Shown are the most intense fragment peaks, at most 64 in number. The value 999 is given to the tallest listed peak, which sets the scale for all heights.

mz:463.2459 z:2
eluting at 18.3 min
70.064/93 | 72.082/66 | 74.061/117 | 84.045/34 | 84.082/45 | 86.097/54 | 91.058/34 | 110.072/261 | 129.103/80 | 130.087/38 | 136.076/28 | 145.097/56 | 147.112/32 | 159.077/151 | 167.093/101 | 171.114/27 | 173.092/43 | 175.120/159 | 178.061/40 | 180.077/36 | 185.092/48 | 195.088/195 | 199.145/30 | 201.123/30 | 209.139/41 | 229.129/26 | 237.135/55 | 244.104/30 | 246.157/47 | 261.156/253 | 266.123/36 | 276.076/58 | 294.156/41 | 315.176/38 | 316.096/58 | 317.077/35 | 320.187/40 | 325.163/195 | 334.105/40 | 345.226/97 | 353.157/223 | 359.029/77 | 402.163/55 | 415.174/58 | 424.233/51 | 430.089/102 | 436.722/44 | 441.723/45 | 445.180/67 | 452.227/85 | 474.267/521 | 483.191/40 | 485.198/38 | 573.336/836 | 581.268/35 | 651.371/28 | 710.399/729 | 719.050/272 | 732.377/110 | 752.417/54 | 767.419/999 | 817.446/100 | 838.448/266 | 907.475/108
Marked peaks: 175.120 = y1, 246.157 = y2, 345.226 = y3, 474.267 = y4, 573.336 = y5, 710.399 = y6, 767.419 = y7, 838.448 = y8, 159.077 = b2, 353.157 = b4, 452.227 = b5, 581.268 = b6, 229.129 = y2-NH3, 325.163 = a4, 424.233 = a5, 167.093 = internal GH-CO, 171.114 = internal VA, 195.088 = internal GH, 209.139 = internal HV-CO, 237.135 = internal HV, 266.123 = internal AGH, 294.156 = internal GHV, 72.082 = Imm-V, 84.045 = Imm-E-H2O, 110.072 = Imm-H
Top candidate: SAGHVEVAR
Reliability: firm, 99%
Modifications: none; Formula: C38H64N14O13; Monoisotopic mass: 924.4777 Da; Error: -0.5 ppm; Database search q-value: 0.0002; Precursor neutral mass: 924.477 Da; Order not fixed by the main ion series: none

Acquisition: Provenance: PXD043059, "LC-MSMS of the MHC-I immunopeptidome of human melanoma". Organism of origin: Homo sapiens. Sample conditions: extract: MHC class I immunoprecipitated peptides. The peptides were analyzed without enzymatic digestion. Acquisition was done on orbitrap.